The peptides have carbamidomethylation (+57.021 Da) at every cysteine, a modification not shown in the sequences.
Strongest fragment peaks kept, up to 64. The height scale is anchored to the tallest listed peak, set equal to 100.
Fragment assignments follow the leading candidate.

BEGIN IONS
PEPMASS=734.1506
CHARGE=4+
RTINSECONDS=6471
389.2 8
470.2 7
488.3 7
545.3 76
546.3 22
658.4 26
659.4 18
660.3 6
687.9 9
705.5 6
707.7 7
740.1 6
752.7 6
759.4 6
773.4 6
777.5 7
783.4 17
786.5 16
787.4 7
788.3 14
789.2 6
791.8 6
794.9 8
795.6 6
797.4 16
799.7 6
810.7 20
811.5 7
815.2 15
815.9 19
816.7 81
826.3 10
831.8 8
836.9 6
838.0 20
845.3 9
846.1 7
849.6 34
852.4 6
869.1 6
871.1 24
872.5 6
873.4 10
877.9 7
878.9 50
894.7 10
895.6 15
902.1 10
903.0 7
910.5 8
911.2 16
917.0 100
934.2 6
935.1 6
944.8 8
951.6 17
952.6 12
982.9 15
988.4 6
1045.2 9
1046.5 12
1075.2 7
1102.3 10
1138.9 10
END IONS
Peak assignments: 545.3 = y5, 658.4 = y6, 786.5 = y7, 794.9 = y15^2+, 783.4 = y21^3+, 845.3 = b15^2+, 982.9 = b18^2+, 1138.9 = b21^2+, 797.4 = b22^3+, 826.3 = b8-18, 389.2 = y3 or b4, 687.9 = y13^2+ or b19^3+, 873.4 = y8 or b16^2+, 546.3 = y5 M+1, 787.4 = y7 M+1
Proposed sequence: DADSVVEQILKFSKKGMSPSQIGVTLR
Certainty: very strong, 99%
Molecular formula: C128H217N35O41S | Bond coverage: 7 of 26 | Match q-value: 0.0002 | Protein: Small ribosomal subunit protein uS15 (rps13, P28189) | Protein's organism: Schizosaccharomyces pombe | Precursor neutral mass: 2932.573 Da | Stretches of unproven order: D1-V6, E7-F12, S13-K15, G16-S18, P19-S20, G23-R27

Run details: Sampled organism(s): Schizosaccharomyces pombe OY26. Recorded for this sample: strain: oy26; material: whole cell lysate; extract: in-gel digest with AspN. Proteolysis was carried out with Asp-N. Fragment spectra were generated by CID and measured on LTQ Orbitrap Elite. The fragment scans are low resolution (about ±0.5 m/z).